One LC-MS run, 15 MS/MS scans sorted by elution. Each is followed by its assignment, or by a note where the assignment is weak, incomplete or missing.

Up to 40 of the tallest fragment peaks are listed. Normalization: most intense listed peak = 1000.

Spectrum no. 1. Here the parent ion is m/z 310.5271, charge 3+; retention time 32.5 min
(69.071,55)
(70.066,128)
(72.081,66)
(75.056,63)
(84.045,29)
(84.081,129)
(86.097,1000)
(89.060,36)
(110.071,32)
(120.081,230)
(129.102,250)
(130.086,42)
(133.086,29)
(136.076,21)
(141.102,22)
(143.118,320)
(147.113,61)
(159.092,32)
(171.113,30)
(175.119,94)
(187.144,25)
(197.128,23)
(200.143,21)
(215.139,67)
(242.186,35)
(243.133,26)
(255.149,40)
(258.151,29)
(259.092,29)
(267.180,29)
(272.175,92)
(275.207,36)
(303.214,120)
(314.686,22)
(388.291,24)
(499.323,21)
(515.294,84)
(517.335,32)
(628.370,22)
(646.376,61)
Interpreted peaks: 147.113 -> y1 +K, 275.207 -> y2 +K, 388.291 -> y3 +L, 517.335 -> y4 +E, 646.376 -> y5 +E, 171.113 -> b2 +GI, 129.102 -> y1-H2O, 130.086 -> y1-NH3, 499.323 -> y4-H2O, 628.370 -> y5-H2O, 314.686 -> y5-H2O^2, 143.118 -> a2, 215.139 -> int. IE-CO, 242.186 -> int. LK, 243.133 -> int. IE, 259.092 -> int. EE, 84.045 -> imm. E-H2O, 84.081 -> imm. K-NH3, 86.097 -> imm. L/I
Interpretation: GIIEELKK
Match probability: 85%
Calculated monoisotopic mass: 928.5593 Da; Explained intensity: 64%; Bond coverage: 6 of 7

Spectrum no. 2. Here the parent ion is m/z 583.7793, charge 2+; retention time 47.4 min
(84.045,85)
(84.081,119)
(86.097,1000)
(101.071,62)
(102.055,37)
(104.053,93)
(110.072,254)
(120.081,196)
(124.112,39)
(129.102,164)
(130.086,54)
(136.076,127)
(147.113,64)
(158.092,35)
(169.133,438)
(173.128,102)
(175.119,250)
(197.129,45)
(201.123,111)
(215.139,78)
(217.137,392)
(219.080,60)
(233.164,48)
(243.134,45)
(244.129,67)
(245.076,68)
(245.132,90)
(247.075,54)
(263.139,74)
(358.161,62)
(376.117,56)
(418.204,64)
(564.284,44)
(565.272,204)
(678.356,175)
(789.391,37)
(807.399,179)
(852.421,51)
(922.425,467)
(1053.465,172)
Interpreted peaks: 175.119 -> y1 +R, 418.204 -> y3 +QD, 565.272 -> y4 +F, 678.356 -> y5 +L, 807.399 -> y6 +E, 922.425 -> y7 +D, 1053.465 -> y8 +M, 245.132 -> b2 +IM, 158.092 -> y1-NH3, 789.391 -> y6-H2O, 217.137 -> a2, 215.139 -> int. EL-CO, 219.080 -> int. MD-CO, 243.134 -> int. EL, 245.076 -> int. DE, 247.075 -> int. MD, 358.161 -> int. DEL, 376.117 -> int. MDE, 84.045 -> imm. E-H2O, 86.097 -> imm. L/I, 101.071 -> imm. Q, 102.055 -> imm. E, 104.053 -> imm. M, 120.081 -> imm. F
Interpretation: IMDELFQDR
Match probability: 99%
Calculated monoisotopic mass: 1165.5438 Da; Explained intensity: 69%; Bond coverage: 7 of 8

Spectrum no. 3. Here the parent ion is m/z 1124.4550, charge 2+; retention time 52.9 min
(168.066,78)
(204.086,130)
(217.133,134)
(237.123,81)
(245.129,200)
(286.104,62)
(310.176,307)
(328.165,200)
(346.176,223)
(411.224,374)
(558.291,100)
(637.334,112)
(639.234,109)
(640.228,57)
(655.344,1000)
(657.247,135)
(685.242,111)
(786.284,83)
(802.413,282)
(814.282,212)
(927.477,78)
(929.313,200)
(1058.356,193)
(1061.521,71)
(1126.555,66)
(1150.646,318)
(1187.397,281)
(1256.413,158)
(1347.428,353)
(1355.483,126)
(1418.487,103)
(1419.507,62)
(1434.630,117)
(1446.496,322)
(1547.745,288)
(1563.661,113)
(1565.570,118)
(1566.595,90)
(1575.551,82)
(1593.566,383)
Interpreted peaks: 310.176 -> y2 +YK, 411.224 -> y3 +T, 558.291 -> y4 +F, 655.344 -> y5 +P, 802.413 -> y6 +F, 1061.521 -> y8 +C[Carbamidomethyl]V, 1434.630 -> y11 +DEE, 1563.661 -> y12 +E, 685.242 -> b6, 814.282 -> b7 +E, 929.313 -> b8 +D, 1058.356 -> b9 +E, 1187.397 -> b10 +E, 1347.428 -> b11 +C[Carbamidomethyl], 1446.496 -> b12 +V, 1593.566 -> b13 +F, 637.334 -> y5-H2O, 286.104 -> b3-H2O, 1575.551 -> b13-H2O, 657.247 -> a6, 786.284 -> a7, 1565.570 -> a13, 217.133 -> int. FP-CO, 245.129 -> int. FP, 328.165 -> int. PFT-H2O, 346.176 -> int. PFT
Interpretation: SSEES[Formyl]HEDEEC[Carbamidomethyl]VFPFTYK
Match probability: 75%

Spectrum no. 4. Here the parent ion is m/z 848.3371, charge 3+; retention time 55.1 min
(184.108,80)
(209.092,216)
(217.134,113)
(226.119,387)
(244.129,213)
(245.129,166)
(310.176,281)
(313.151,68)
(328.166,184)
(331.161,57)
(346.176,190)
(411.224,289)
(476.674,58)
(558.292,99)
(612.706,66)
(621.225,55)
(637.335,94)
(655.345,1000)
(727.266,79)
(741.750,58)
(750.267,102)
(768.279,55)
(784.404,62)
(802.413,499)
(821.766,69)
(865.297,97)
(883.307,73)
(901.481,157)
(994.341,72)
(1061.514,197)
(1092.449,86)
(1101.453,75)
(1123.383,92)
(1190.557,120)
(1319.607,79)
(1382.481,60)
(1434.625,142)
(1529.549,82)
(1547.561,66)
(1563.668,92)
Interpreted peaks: 310.176 -> y2 +YK, 411.224 -> y3 +T, 558.292 -> y4 +F, 655.345 -> y5 +P, 802.413 -> y6 +F, 901.481 -> y7 +V, 1061.514 -> y8 +C[Carbamidomethyl], 1190.557 -> y9 +E, 1319.607 -> y10 +E, 1434.625 -> y11 +D, 1563.668 -> y12 +E, 244.129 -> b2 +DK, 331.161 -> b3 +S, 612.706 -> b10^2, 741.750 -> b12^2 +EE, 821.766 -> b13^2 +C[Carbamidomethyl], 637.335 -> y5-H2O, 784.404 -> y6-H2O, 1101.453 -> y18-H3PO4^2, 226.119 -> b2-H2O, 313.151 -> b3-H2O, 217.134 -> int. FP-CO, 245.129 -> int. FP, 328.166 -> int. PFT-H2O, 346.176 -> int. PFT
Interpretation: DKSSEES[Phospho]HEDEEC[Carbamidomethyl]VFPFTYK
Match probability: 55%
Next best: DKSS[Phospho]EESHEDEEC[Carbamidomethyl]VFPFTYK, 35%; DKS[Phospho]SEESHEDEEC[Carbamidomethyl]VFPFTYK, 5%

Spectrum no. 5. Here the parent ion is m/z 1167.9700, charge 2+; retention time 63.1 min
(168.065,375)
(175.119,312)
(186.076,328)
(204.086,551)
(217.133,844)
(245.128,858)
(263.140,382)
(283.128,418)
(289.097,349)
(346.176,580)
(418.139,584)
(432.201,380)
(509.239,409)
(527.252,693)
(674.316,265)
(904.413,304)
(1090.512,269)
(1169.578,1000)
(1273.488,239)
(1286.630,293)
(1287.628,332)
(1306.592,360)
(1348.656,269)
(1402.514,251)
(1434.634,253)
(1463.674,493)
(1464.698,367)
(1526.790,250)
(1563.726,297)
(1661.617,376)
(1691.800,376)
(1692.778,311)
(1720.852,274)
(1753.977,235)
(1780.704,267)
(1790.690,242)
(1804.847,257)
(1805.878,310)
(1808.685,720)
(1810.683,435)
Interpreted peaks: 283.128 -> y2 +TY, 527.252 -> y4 +PF, 674.316 -> y5 +F, 1273.488 -> b11, 1402.514 -> b12 +E, 1661.617 -> b14 +C[Carbamidomethyl]V, 1808.685 -> b15 +F, 509.239 -> y4-H2O, 1790.690 -> b15-H2O, 346.176 -> int. PFT
Interpretation: DKSSEESHEDEEC[Carbamidomethyl]VFPFTY
Match probability: 90%
Calculated monoisotopic mass: 2333.9270 Da; Explained intensity: 26%; Bond coverage: 5 of 18

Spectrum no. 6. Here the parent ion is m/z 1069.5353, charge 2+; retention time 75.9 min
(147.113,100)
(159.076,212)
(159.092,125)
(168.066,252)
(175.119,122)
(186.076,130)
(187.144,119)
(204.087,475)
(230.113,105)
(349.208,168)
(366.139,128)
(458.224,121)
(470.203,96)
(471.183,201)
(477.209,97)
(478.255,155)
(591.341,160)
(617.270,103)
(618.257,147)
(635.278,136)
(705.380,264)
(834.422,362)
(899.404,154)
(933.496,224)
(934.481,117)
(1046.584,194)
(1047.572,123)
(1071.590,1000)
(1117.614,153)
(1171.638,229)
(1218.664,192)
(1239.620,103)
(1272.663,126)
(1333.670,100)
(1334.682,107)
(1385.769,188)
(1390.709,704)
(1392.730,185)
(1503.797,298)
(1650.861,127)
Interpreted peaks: 147.113 -> y1 +K, 349.208 -> y3 +TT, 478.255 -> y4 +E, 591.341 -> y5 +L, 705.380 -> y6 +N, 834.422 -> y7 +E, 933.496 -> y8 +V, 1046.584 -> y9 +L, 1117.614 -> y10 +A, 1218.664 -> y11 +T, 1333.670 -> y12 +D, 1390.709 -> y13 +G, 1503.797 -> y14 +L, 1650.861 -> y15 +F, 159.076 -> b2 +SA, 230.113 -> b3 +A, 635.278 -> b7, 470.203 -> b6-H2O, 471.183 -> b6-NH3, 617.270 -> b7-H2O, 618.257 -> b7-NH3, 458.224 -> int. NLET, 1334.682 -> y12 M+1
Interpretation: SAASGNFLGDTALVENLETTK
Match probability: 99%
Calculated monoisotopic mass: 2137.0539 Da; Explained intensity: 55%; Bond coverage: 16 of 20

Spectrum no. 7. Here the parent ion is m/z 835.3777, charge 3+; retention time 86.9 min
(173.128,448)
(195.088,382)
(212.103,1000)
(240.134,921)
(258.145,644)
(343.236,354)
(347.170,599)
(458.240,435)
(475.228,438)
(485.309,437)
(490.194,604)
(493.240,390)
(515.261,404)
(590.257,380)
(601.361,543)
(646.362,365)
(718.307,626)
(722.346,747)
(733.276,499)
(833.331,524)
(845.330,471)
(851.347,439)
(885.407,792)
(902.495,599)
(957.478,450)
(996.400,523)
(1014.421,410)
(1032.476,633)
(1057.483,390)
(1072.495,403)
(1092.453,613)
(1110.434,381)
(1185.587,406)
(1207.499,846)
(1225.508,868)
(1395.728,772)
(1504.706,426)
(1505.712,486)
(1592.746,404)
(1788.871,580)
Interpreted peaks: 493.240 -> y4, 851.347 -> y7 +DQD, 1014.421 -> y8 +Y, 1225.508 -> y10 +PN, 258.145 -> b3 +IGS, 646.362 -> b7, 347.170 -> y2-H2O, 475.228 -> y4-H2O, 590.257 -> y5-H2O, 718.307 -> y6-H2O, 833.331 -> y7-H2O, 996.400 -> y8-H2O, 1110.434 -> y9-H2O, 1207.499 -> y10-H2O, 240.134 -> b3-H2O, 490.194 -> int. PNYD, 733.276 -> int. PNYDQD
Interpretation: IGSIFGAWC[Carbamidomethyl]SLSPNYDQDGAW[Dioxidation]K
Match probability: 40%

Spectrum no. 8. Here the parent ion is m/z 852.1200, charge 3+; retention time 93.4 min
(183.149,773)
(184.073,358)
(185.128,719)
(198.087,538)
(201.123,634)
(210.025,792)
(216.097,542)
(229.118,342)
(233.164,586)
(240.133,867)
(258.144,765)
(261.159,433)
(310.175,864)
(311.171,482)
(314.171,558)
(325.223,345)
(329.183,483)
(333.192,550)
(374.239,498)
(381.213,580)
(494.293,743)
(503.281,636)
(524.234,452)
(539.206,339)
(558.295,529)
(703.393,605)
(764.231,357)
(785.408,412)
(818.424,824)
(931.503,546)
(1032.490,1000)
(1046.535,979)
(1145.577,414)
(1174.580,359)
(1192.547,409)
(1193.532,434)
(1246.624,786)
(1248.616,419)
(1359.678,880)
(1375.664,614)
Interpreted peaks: 374.239 -> y3 +NIK, 503.281 -> y4 +E, 703.393 -> y6 +TV, 818.424 -> y7 +D, 931.503 -> y8 +L, 1046.535 -> y9 +D, 1359.678 -> y12 +GQQ, 785.408 -> y14^2 +PL, 185.128 -> b2 +LA, 314.171 -> b3 +E, 558.295 -> b5 +ML, 240.133 -> int. LGS-H2O, 258.144 -> int. LGS
Interpretation: LAEMLLGSGLPLGQQDLDTVENIK
Match probability: 99%
Calculated monoisotopic mass: 2553.3360 Da; Explained intensity: 38%; Bond coverage: 11 of 23

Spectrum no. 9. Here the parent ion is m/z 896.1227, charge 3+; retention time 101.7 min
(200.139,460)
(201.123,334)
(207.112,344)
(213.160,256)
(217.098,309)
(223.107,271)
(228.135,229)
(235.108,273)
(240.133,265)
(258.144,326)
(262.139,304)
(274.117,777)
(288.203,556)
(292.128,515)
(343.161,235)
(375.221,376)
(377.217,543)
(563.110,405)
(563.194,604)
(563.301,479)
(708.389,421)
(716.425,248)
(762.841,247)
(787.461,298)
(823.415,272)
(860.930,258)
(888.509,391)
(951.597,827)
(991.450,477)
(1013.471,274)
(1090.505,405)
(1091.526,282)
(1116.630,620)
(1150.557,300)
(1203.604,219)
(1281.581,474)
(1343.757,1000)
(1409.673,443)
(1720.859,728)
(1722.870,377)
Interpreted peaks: 262.139 -> y2 +DK, 375.221 -> y3 +L, 708.389 -> y6 +YGI, 823.415 -> y7 +D, 1281.581 -> y11, 1409.673 -> y12 +K, 1720.859 -> y15 +PTI, 860.930 -> y15^2, 235.108 -> b2 +FS, 292.128 -> b3 +G, 217.098 -> b2-H2O, 274.117 -> b3-H2O, 207.112 -> a2, 240.133 -> int. SGI-H2O, 258.144 -> int. SGI
Interpretation: FSGIVSDLFPTIKEEEADYGILDK
Match probability: 90%
Calculated monoisotopic mass: 2685.3425 Da; Explained intensity: 37%; Bond coverage: 9 of 23

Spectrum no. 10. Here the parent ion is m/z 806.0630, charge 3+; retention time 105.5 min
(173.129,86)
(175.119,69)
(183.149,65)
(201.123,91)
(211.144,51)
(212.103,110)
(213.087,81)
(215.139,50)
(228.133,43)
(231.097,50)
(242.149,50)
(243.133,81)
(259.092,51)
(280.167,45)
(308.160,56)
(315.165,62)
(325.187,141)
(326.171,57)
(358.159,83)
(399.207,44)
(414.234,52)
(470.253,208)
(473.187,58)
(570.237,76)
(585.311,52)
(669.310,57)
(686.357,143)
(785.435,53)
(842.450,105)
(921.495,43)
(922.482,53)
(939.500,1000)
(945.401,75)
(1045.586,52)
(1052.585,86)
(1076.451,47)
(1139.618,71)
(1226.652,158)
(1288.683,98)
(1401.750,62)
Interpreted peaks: 175.119 -> y1 +R, 399.207 -> y3 +HS, 585.311 -> y5 +SV, 686.357 -> y6 +T, 785.435 -> y7 +V, 842.450 -> y8 +G, 939.500 -> y9 +P, 470.253 -> y9^2, 1052.585 -> y10 +L, 1139.618 -> y11 +S, 1226.652 -> y12 +S, 231.097 -> b2 +ET, 945.401 -> b8, 1076.451 -> b9 +M, 921.495 -> y9-H2O, 922.482 -> y9-NH3, 213.087 -> b2-H2O, 326.171 -> b3-H2O, 570.237 -> b5-H2O, 669.310 -> b6-H2O, 173.129 -> int. LS-CO, 183.149 -> int. LP-CO, 201.123 -> int. LS, 211.144 -> int. LP, 215.139 -> int. TI, 243.133 -> int. IE, 259.092 -> int. EE, 358.159 -> int. IED, 473.187 -> int. EDVE
Interpretation: ETIEDVEEMLSSLPGVTSVHSR selected as M+1
Match probability: 99%
Calculated monoisotopic mass: 2414.1635 Da; Explained intensity: 80%; Bond coverage: 13 of 21

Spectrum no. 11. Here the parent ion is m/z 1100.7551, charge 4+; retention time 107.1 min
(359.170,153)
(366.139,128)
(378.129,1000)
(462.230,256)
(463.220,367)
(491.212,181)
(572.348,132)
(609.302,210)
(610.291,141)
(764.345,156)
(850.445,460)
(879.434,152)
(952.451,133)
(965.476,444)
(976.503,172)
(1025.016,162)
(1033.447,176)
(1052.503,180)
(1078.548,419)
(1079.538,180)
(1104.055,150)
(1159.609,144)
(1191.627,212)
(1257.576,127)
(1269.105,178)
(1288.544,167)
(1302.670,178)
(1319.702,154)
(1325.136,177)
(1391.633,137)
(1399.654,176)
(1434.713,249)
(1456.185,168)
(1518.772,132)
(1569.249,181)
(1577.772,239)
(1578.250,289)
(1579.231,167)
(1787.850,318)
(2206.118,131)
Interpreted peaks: 462.230 -> y4, 609.302 -> y5 +F, 850.445 -> y7 +QL, 965.476 -> y8 +D, 1078.548 -> y9 +I, 1191.627 -> y10 +L, 1319.702 -> y11 +Q, 1434.713 -> y12 +D, 1025.016 -> y17^2, 1325.136 -> y23^2, 1577.772 -> y27^2, 378.129 -> b3 +FDD, 491.212 -> b4 +I, 1302.670 -> y11-NH3, 1569.249 -> y27-NH3^2, 1288.544 -> b24-NH3^2, 463.220 -> a4, 359.170 -> int. PFN
Interpretation: FDDIFGSSSSSDPFNFNSQN[Deamidated]GVNKDEKDQLIDQLFGETR selected as M+1
Match probability: 65%
Next best: FDDIFGSSSSSDPFNFN[Deamidated]SQNGVNKDEKDQLIDQLFGETR selected as M+1, 15%

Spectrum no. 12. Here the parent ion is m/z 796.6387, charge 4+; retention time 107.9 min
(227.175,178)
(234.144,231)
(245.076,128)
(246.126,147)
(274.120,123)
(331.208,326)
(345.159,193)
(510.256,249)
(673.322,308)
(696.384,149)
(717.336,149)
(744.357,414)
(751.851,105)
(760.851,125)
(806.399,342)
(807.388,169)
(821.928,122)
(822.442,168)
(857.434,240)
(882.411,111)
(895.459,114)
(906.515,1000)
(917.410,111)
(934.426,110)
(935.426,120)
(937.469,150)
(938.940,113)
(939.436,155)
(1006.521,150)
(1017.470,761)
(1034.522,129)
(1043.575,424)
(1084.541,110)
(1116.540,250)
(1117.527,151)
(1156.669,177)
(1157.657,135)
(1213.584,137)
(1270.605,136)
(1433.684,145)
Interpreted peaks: 331.208 -> y3 +VGR, 696.384 -> y6 +HID, 906.515 -> y8 +PI, 1043.575 -> y9 +H, 1156.669 -> y10 +I, 821.928 -> y14^2, 895.459 -> y15^2 +F
Interpretation: DVNTEDETVLNYFDELEIHPIHIDVGR selected as M+1
Match probability: 90%
Calculated monoisotopic mass: 3181.5204 Da; Explained intensity: 27%; Bond coverage: 7 of 26

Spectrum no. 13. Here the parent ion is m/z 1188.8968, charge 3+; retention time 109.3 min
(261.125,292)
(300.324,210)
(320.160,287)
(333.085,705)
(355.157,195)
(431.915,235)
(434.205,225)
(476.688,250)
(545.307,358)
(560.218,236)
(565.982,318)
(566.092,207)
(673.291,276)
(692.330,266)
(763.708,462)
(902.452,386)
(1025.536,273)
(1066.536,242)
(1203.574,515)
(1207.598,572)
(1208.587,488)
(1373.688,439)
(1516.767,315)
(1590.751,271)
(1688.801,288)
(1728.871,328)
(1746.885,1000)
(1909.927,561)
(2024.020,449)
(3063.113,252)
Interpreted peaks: 1066.536 -> y8, 1203.574 -> y9 +H, 1373.688 -> y11 +GL, 1746.885 -> y14 +PYL, 1909.927 -> y15 +Y, 560.218 -> b5, 673.291 -> b6 +L, 545.307 -> y4-H2O, 1728.871 -> y14-H2O, 320.160 -> int. YGV, 333.085 -> int. C[Carbamidomethyl]GD
Interpretation: NLC[Carbamidomethyl]GDLYEEEYGVIYPYLGLHTEC[Carbamidomethyl]LW[Oxidation]TIK
Match probability: 35%

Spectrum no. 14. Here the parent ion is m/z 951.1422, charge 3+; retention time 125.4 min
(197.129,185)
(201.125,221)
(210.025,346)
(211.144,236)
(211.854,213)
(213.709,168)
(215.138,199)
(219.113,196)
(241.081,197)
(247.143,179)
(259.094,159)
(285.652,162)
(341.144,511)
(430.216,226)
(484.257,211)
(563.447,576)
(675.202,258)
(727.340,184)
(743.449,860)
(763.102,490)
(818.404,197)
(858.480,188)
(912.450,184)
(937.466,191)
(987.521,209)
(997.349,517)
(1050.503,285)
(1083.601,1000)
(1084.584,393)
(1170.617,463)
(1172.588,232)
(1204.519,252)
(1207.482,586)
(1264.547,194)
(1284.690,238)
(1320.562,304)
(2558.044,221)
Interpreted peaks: 743.449 -> y7, 858.480 -> y8 +D, 1083.601 -> y11 +PGA, 1170.617 -> y12 +S, 219.113 -> b2 +AF, 997.349 -> b9, 1207.482 -> b11 +PL, 1320.562 -> b12 +I, 341.144 -> int. PGAD, 484.257 -> int. PMAAL
Interpretation: AFADSNC[Carbamidomethyl]C[Carbamidomethyl]APLIFVLSPGADPMAALLK selected as M+2
Match probability: 90%
Calculated monoisotopic mass: 2848.3962 Da; Explained intensity: 42%; Bond coverage: 8 of 26

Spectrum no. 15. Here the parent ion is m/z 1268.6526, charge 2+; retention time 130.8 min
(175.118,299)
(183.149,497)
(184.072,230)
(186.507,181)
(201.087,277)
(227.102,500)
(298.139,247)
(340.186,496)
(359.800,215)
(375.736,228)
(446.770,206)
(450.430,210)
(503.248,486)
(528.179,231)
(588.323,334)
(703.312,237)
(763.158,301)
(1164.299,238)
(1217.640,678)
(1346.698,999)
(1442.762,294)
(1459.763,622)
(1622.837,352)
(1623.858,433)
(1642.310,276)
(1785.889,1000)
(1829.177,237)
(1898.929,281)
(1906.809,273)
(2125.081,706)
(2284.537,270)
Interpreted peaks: 175.118 -> y1 +R, 588.323 -> y4 +WIN, 1217.640 -> y10, 1346.698 -> y11 +E, 1459.763 -> y12 +I, 1622.837 -> y13 +Y, 1785.889 -> y14 +Y, 2125.081 -> y17 +PEI, 201.087 -> b2 +AE, 298.139 -> b3 +P, 1442.762 -> y12-NH3, 227.102 -> int. EP, 340.186 -> int. EPL, 503.248 -> int. PEIY
Interpretation: AEPLPEIYYIEGTLQMVWINR selected as M+1
Match probability: 99%
Calculated monoisotopic mass: 2534.2879 Da; Explained intensity: 62%; Bond coverage: 10 of 20

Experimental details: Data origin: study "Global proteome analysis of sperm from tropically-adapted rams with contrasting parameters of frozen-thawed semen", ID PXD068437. Sampled organism(s): Ovis aries. Sample conditions: strain: hair sheep. Proteins were digested with trypsin. Recorded on Q Exactive Plus.